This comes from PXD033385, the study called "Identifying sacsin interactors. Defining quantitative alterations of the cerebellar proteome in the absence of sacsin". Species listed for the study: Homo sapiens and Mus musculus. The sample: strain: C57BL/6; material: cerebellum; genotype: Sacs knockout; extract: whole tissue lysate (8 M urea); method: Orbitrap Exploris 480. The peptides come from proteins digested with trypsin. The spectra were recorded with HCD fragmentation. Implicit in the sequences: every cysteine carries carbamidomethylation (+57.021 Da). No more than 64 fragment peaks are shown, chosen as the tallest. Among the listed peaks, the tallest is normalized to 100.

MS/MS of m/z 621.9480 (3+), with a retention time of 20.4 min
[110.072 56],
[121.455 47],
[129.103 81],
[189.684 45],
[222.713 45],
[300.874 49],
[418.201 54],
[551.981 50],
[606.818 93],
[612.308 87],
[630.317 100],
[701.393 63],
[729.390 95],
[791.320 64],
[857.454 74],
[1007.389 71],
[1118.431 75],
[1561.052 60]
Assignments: 630.317 b6, 729.390 b7, 612.308 b6-H2O, 1118.431 y10-NH3, 857.454 b8, 1007.389 y9, 791.320 y7, 701.393 a7, 418.201 y4
Best match: RIADSSVQTDDEEGEGR
Confidence in the match: good
Lower-ranked matches: -
Modified residues: none
Molecular formula: C72H118N24O34
Precursor mass error: -1.1 ppm
Explained intensity: 57%
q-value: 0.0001
Source protein: Protein bassoon (Bsn, O88737)
Measured neutral mass: 1862.822 Da
Residues whose order the peaks leave open: R1-S6, T9-D10, D11-E13, G14-R17